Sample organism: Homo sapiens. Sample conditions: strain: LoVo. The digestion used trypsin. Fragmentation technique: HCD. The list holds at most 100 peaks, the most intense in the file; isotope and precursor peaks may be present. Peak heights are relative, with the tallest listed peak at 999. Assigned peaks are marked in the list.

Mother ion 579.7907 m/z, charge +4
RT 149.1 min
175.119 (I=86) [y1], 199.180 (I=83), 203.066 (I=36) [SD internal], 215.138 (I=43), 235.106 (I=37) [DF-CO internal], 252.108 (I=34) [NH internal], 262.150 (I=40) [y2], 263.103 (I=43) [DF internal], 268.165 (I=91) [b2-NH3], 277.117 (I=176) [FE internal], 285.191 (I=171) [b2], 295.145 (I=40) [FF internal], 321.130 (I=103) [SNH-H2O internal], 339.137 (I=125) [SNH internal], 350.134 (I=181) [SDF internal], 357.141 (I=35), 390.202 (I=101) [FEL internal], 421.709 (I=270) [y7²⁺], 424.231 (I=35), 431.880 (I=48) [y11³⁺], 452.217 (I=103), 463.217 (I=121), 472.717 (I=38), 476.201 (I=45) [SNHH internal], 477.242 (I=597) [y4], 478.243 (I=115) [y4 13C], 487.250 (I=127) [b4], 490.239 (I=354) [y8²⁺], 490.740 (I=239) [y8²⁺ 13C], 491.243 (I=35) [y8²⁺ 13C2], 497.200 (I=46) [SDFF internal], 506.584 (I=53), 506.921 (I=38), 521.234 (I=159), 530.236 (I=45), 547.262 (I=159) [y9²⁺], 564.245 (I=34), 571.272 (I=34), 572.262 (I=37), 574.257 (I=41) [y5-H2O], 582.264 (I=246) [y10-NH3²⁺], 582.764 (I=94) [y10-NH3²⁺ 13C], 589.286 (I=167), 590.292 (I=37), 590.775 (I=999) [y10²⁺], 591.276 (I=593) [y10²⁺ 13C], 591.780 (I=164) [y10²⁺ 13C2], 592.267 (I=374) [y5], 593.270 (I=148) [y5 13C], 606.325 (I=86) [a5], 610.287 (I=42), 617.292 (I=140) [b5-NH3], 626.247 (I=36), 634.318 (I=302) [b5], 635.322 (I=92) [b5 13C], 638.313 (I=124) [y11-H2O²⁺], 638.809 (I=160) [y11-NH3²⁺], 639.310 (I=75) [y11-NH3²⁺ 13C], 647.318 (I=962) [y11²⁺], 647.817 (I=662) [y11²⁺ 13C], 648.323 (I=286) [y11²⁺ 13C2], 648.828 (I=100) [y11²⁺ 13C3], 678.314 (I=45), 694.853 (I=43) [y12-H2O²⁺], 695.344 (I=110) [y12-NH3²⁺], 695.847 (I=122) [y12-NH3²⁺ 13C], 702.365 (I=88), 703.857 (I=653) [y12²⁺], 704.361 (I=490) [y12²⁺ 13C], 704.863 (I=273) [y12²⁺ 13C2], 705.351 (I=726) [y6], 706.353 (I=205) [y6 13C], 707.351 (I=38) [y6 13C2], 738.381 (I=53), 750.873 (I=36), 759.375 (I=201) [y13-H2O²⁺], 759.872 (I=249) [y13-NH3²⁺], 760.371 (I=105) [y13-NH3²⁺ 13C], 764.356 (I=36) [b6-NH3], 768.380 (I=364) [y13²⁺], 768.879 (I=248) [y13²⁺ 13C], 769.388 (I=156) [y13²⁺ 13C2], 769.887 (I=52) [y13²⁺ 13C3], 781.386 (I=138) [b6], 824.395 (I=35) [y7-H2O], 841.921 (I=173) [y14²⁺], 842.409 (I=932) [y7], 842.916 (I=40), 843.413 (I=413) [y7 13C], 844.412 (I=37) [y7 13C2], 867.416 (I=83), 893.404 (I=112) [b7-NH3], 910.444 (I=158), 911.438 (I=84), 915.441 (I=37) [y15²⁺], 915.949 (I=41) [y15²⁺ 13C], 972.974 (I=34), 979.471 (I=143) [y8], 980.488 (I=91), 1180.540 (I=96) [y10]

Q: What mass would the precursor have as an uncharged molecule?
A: Applying (m/z − 1.00728) × 4 yields 2315.134 Da.

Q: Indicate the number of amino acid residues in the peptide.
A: 19 residues long.

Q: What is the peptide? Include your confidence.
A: [+43.0058]-IKSDFFELLSNHHLDSQSR
Certainty: firm, 99%
Alternatives: none close

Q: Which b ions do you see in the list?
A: b2, b4, b5 and b6.